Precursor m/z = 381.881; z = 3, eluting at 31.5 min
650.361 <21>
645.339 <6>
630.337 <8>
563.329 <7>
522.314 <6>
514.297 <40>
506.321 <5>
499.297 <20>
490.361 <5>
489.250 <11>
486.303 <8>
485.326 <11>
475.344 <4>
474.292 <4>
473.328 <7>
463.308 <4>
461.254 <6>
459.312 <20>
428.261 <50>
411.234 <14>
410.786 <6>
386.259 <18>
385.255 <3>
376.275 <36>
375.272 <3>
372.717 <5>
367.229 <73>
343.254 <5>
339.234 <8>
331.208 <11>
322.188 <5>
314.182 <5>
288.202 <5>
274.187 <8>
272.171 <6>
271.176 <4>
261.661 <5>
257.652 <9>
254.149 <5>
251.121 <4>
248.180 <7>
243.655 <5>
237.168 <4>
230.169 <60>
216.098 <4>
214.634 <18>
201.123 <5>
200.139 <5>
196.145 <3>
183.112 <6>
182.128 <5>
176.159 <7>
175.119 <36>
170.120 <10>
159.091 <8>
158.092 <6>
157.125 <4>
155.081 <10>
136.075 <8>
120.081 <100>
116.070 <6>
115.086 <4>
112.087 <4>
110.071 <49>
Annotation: 175.119 = y1, 274.187 = y2, 331.208 = y3, 428.261 = y4, 214.634 = y4++, 499.297 = y5, 630.337 = y6, 367.229 = b1, 514.297 = b2, 257.652 = b2++, 645.339 = b3, 158.092 = y1-NH3, 314.182 = y3-NH3, 411.234 = y4-NH3, 339.234 = a1, 486.303 = a2, 155.081 = int. PG, 254.149 = int. PGV, 110.071 = Imm-H, 112.087 = Imm-R-NH3, 120.081 = Imm-F, 230.169 = tag ion
Assignment: (tmt)-HFMAPGVR
Probability: 99%
Lower-ranked matches: nothing close
Elemental formula: C49[13C]4H83N14[15N]O11S
Explained intensity: 64%
Bonds covered: 7 of 7
Neutral mass: 1142.621 Da
Order not fixed by the main ion series: none

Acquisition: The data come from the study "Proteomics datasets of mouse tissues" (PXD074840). The sample comes from Mus musculus. The sample: strain: C57BL/6N; sex: male and female mixed in TMT set. The peptides come from proteins digested with trypsin. Mass spectrometer: Orbitrap Exploris 240. Fragmentation method: HCD.